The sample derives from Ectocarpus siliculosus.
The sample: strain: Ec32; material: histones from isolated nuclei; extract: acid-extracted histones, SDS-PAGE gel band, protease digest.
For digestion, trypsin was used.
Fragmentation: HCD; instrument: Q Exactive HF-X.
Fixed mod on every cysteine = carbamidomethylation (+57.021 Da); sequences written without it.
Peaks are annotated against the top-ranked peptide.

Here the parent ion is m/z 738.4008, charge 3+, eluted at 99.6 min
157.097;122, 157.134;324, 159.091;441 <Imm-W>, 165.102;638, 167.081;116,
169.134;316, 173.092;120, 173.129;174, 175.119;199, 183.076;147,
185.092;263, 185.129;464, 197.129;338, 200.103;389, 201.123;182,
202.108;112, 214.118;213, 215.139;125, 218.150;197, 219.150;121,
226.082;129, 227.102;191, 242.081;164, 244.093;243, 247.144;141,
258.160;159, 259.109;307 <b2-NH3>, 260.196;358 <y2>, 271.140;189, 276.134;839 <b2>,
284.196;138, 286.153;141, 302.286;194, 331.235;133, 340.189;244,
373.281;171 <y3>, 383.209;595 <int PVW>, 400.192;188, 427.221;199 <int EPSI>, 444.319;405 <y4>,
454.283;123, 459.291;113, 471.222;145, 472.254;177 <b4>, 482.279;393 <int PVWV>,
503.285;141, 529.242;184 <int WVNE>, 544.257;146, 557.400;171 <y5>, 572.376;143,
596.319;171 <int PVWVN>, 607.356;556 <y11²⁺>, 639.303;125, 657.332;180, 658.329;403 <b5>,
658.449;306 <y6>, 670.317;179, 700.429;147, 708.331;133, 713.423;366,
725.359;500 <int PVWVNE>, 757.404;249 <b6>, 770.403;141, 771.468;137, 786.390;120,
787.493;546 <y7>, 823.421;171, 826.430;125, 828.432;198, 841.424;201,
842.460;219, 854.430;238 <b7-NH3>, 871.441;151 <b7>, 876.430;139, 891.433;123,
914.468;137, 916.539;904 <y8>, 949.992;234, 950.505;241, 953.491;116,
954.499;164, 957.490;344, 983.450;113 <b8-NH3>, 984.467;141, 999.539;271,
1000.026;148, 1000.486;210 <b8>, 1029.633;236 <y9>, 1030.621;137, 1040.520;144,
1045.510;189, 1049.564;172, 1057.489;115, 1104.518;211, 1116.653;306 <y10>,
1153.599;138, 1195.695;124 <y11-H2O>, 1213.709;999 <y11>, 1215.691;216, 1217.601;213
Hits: {"FQPVWVNEPSIEETIAILK": "confident"}
PTMs: none
Formula: C104H161N23O30
Share of listed intensity explained: 43%
Cleavages seen: 15 of 18
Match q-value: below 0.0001
Organism: Ectocarpus siliculosus
Observed mass: 2212.181 Da
Order not fixed by the main ion series: F1-Q2, P3-V4, L18-K19